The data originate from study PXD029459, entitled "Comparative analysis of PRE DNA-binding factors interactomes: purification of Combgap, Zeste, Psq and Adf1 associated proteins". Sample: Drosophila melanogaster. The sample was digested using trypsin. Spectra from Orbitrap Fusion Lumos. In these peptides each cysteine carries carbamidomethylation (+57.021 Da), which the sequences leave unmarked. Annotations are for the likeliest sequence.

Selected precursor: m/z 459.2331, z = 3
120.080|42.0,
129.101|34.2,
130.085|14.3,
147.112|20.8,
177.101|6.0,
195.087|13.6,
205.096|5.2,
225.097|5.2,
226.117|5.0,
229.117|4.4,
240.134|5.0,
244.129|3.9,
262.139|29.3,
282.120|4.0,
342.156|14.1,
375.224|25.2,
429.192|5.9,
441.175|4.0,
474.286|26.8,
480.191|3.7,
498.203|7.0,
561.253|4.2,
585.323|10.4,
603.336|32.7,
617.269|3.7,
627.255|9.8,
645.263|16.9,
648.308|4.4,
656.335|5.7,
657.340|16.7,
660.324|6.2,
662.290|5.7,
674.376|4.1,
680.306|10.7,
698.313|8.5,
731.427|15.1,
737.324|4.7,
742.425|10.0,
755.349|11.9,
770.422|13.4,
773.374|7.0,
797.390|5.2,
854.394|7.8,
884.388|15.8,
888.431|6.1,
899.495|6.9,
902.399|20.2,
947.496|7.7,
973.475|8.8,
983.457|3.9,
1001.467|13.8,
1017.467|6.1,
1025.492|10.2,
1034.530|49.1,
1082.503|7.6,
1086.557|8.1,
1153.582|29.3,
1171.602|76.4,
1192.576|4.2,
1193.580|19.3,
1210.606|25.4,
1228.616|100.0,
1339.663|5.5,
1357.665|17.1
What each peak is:
147.112 y(1)
262.139 y(2)
375.224 y(3)
474.286 y(4)
603.336 y(5)
731.427 y(6)
947.496 y(8)
1034.530 y(9)
1171.602 y(10)
1228.616 y(11)
205.096 b(2)
342.156 b(3)
429.192 b(4)
645.263 b(6)
902.399 b(8)
1001.467 b(9)
129.101 y(1)-H2O
130.085 y(1)-NH3
244.129 y(2)-H2O
585.323 y(5)-H2O
1153.582 y(10)-H2O
1210.606 y(11)-H2O
498.203 b(5)-H2O
627.255 b(6)-H2O
755.349 b(7)-H2O
884.388 b(8)-H2O
983.457 b(9)-H2O
177.101 a(2)
617.269 a(6)
973.475 a(9)
195.087 internal GH
225.097 internal HS
229.117 internal EV
282.120 internal GHS
441.175 internal HSSE
120.080 imm. F
Best match: FGHSSEKEVLDK
Certainty: 0.99
Competing matches: none found
Modified residues: none
Elemental formula: C60H94N16O21
Theoretical neutral mass: 1374.6779 Da
Precursor error: -0.3 ppm
Measured neutral mass: 1374.677 Da
Stretches of unproven order: S5-E6